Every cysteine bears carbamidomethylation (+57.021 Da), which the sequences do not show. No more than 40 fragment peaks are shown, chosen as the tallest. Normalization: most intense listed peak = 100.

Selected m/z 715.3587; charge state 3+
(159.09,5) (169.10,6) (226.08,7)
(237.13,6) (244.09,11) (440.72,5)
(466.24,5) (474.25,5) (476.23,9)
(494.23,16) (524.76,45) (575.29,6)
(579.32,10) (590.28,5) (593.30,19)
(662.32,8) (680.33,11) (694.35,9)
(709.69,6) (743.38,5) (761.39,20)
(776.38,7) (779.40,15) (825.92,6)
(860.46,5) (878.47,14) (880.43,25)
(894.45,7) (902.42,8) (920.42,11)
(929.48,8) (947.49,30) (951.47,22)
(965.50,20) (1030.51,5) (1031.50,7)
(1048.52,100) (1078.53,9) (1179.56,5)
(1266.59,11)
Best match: ENIHVSVVSMPAWDRFEK
Assignment confidence: 99%
Molecular formula: C96H146N26O28S | Intensity explained: 91% | Bond coverage: 13 of 17 | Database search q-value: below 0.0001 | From protein: Transketolase (BATR1942_06975, A0ABM5LWU4) | Protein's organism: Bacillus atrophaeus | Order not shown by the fragments: E1-N2, R15-K18
Ions assigned: imm. W at 159.09, internal PA at 169.10, b(2)-H2O at 226.08, internal HV at 237.13, b(2) at 244.09, y(6)²⁺ at 440.72, a(4) at 466.24, b(9)-H2O²⁺ at 474.25, b(4)-H2O at 476.23, b(4) at 494.23, y(8)²⁺ at 524.76, b(5)-H2O at 575.29, y(4) at 579.32, y(9)²⁺ at 590.28, b(5) at 593.30, b(6)-H2O at 662.32, b(6) at 680.33, y(5) at 694.35, b(7)-H2O at 761.39, y(13)²⁺ at 776.38, b(7) at 779.40, y(14)²⁺ at 825.92, b(8)-H2O at 860.46, b(8) at 878.47, y(6) at 880.43, y(15)²⁺ at 894.45, b(9)-H2O at 947.49, y(7) at 951.47, b(9) at 965.50, y(8)-H2O at 1030.51, y(8) at 1048.52, b(10)-H2O at 1078.53, y(9) at 1179.56, y(10) at 1266.59

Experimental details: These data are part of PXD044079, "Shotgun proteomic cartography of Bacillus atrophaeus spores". organism=Bacillus atrophaeus ATCC 9372. Conditions of this sample: strain: ATCC 9372; material: spores; extract: SDS-PAGE single band, trypsin digest. Protein digestion was performed with trypsin. Instrument of acquisition: Q Exactive HF.